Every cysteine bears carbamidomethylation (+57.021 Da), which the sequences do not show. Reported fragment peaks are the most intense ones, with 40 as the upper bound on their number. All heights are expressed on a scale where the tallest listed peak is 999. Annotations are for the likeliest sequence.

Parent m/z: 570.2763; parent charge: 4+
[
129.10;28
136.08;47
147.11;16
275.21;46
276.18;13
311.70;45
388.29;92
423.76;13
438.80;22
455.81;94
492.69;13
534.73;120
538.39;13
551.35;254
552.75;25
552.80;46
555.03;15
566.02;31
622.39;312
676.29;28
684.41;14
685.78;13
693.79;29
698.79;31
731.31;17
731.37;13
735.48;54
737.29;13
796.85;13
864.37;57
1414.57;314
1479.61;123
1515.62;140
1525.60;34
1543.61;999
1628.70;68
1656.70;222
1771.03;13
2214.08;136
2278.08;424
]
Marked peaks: 147.11 is y1 | 275.21 is y2 | 388.29 is y3 | 551.35 is y4 | 276.18 is y4^2 | 622.39 is y5 | 311.70 is y5^2 | 735.48 is y6 | 1414.57 is b12 | 1543.61 is b13 | 1656.70 is b14 | 129.10 is y1-H2O | 423.76 is y7-H2O^2 | 1479.61 is b13-CH4SO | 1525.60 is b13-H2O | 1515.62 is a13 | 1628.70 is a14 | 566.02 is precursor-NH3^4 | 2278.08 is precursor | 136.08 is imm. Y
Ranked matches:
- ADLEM[Oxidation]QIESLTEELAYLKK and a calcium ion in place of two protons (+37.947 Da), position not fixed by the fragments (40%)
Neutral mass: 2277.076 Da

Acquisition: Material from Homo sapiens was analysed. Conditions of this sample: strain: Jurkat T cells with Raji B cells; material: cell lysate; extract: Strep-Tactin affinity purification of PD-1 complexes. Protease used: trypsin. Source instrument: Orbitrap Fusion Lumos. Charge deconvolution was applied to those fragments whose charge was readable.